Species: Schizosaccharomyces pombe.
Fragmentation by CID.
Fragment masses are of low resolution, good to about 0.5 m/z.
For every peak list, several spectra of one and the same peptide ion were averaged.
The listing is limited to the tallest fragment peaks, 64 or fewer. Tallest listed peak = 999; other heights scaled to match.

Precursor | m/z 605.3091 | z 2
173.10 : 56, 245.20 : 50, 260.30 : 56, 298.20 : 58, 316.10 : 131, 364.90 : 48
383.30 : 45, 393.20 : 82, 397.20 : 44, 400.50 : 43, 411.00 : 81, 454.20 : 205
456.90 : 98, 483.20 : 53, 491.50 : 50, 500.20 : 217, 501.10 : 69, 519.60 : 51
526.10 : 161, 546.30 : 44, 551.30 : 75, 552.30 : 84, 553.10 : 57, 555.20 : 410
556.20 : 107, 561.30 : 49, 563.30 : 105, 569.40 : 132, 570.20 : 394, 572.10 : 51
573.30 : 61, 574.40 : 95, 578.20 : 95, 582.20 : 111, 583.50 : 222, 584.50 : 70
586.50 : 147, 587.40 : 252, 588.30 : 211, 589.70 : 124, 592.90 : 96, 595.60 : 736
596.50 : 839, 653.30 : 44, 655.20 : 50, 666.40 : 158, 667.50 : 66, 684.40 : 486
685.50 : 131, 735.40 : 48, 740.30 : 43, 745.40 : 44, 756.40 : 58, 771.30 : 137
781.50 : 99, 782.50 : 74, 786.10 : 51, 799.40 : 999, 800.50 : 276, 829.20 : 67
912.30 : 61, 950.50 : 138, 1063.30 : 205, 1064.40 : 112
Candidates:
- E[Glu->pyro-Glu]VSLDETGHIK 99%
Modifications: cyclisation to pyroglutamate on E1
Formula: C52H84N14O19
Calculated mass: 1208.6037 Da
Protein: Small ribosomal subunit protein uS7B (rps502, Q9P3T6)
Position in protein: 9-19
Taxon: Schizosaccharomyces pombe
Peak labels:
260.30	y2
298.20	b3
383.30	a4
393.20	b4-H2O
397.20	y3
411.00	b4
454.20	y4
456.90	y8++
500.20	y9++
526.10	b5
555.20	y5
556.20	y5 iso1
596.50	parent-H2O++
655.20	b6
684.40	y6
685.50	y6 iso1
756.40	b7
799.40	y7
800.50	y7 iso1
912.30	y8
950.50	b9
1063.30	b10
1064.40	b10 iso1